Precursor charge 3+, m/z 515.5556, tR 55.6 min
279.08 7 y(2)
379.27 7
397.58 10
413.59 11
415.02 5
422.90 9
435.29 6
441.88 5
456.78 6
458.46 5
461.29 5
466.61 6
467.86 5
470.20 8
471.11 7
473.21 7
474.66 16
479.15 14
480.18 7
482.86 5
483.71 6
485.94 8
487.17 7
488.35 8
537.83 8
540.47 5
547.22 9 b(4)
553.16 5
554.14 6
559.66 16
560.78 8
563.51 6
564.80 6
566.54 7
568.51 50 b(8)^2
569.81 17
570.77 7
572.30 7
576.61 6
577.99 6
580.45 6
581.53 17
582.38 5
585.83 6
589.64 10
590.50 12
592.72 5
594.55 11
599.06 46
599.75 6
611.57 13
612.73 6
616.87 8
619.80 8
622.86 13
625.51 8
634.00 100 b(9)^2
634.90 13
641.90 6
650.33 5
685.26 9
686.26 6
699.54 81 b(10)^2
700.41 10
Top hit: DFQRWHHQMME, 0.99
Chemical formula: C67H93N21O18S2; Matched intensity: 32%; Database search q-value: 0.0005; Precursor neutral mass: 1543.645 Da; Order not shown by the fragments: D1-R4, W5-Q8

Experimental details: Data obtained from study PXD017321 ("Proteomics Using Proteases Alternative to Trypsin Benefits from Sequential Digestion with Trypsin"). Sample species: Schizosaccharomyces pombe OY26. Sample conditions: strain: oy26; material: whole cell lysate; extract: in-gel digest with AspN. Enzymatic digestion was performed using Asp-N. Fragmentation was carried out by CID, with LTQ Orbitrap Elite as the instrument. Fragment masses are of low resolution, good to about 0.5 m/z.